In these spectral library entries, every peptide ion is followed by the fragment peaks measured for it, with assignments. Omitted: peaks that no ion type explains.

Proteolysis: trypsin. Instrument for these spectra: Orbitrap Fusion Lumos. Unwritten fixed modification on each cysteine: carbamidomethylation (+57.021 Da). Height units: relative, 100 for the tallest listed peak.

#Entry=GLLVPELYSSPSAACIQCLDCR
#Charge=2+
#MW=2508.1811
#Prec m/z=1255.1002
[143.118]=12.91 "a2+"
[171.112]=24.27 "b2+"
[175.119]=22.42 "y1+"
[284.196]=98.66 "b3+"
[335.148]=79.03 "y2+"
[340.186]=46.29 "int(PEL)"
[450.173]=8.96 "y3+"
[503.248]=11.81 "int(PELY)"
[723.289]=8.31 "y5+"
[851.349]=12.03 "y6+"
[1124.459]=19.73 "y8+"
[1195.509]=18.08 "y9+"
[1353.566]=8.98 "y11+"
[1450.621]=100.00 "y12+"
[1537.660]=12.96 "y13+"
[1624.680]=37.27 "y14+"
Estimated confidence: 0.99

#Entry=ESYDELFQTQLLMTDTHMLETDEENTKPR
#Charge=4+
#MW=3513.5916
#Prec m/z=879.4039
[101.071]=23.62 "imm(Q)"
[110.071]=17.68 "imm(H)"
[120.081]=50.78 "imm(F)"
[136.076]=100.00 "imm(Y)"
[189.087]=14.84 "a2+"
[199.071]=13.05 "b2-H2O+"
[217.081]=15.08 "b2+"
[272.171]=25.66 "y2+"
[343.197]=15.64 "int(TQL)"
[408.139]=16.86 "int(YDE)"
[477.160]=35.57 "b4-H2O+"
[615.361]=16.09 "y5+"
[727.380]=18.87 "y6-NH3+"
[744.391]=30.44 "y6+"
[873.442]=29.37 "y7+"
[958.948]=12.55 "y16++"
[988.469]=13.46 "y8+"
[1080.983]=20.86 "y18++"
[1089.509]=38.89 "y9+"
[1201.545]=12.08 "y10-NH3+"
[1218.556]=57.37 "y10+"
[1331.636]=74.66 "y11+"
[1462.671]=37.60 "y12+"
[1599.730]=26.83 "y13+"
[2047.908]=38.48 "y17+"
Estimated confidence: 0.99

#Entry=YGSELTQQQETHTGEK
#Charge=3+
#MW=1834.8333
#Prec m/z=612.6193
[101.071]=10.55 "imm(Q)"
[110.071]=9.56 "imm(H)"
[129.102]=9.40 "y1-H2O+"
[130.086]=3.92 "y1-NH3+"
[136.075]=100.00 "imm(Y)"
[147.113]=8.28 "y1+"
[189.087]=5.41 "int(SE-CO)"
[193.097]=11.21 "a2+"
[212.103]=5.88 "int(TQ-H2O)"
[215.138]=6.48 "int(LT)"
[217.081]=9.12 "int(SE)"
[221.092]=23.20 "b2+"
[230.113]=7.63 "int(TQ)"
[256.092]=8.57 "int(GSE-H2O)"
[274.101]=5.06 "int(GSE)"
[333.176]=9.51 "y3+"
[419.159]=6.92 "b4-H2O+"
[434.224]=16.45 "y4+"
[571.283]=9.76 "y5+"
[635.292]=6.73 "y11-NH3++"
[672.336]=15.19 "y6+"
[783.359]=6.47 "y7-H2O+"
[801.381]=22.41 "y7+"
[836.901]=7.02 "y15++"
[912.410]=11.92 "y8-NH3+"
[929.439]=25.58 "y8+"
[1039.489]=8.50 "y9-H2O+"
[1040.458]=19.79 "y9-NH3+"
[1057.499]=18.18 "y9+"
[1167.524]=26.16 "y10-H2O+"
[1185.548]=9.56 "y10+"
[1286.598]=33.00 "y11+"
Estimated confidence: 0.99

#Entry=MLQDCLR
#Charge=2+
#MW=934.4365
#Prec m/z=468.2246
[101.070]=8.49 "imm(Q)"
[104.053]=22.11 "imm(M)"
[175.118]=16.93 "y1+"
[217.136]=80.62 "a2+"
[242.151]=4.44 "int(LQ)"
[245.131]=8.19 "b2+"
[288.203]=6.95 "y2+"
[337.157]=6.51 "y5-H2O++"
[448.229]=23.37 "y3+"
[563.258]=41.54 "y4+"
[674.297]=16.28 "y5-NH3+"
[691.317]=100.00 "y5+"
[804.401]=38.15 "y6+"
Estimated confidence: 0.99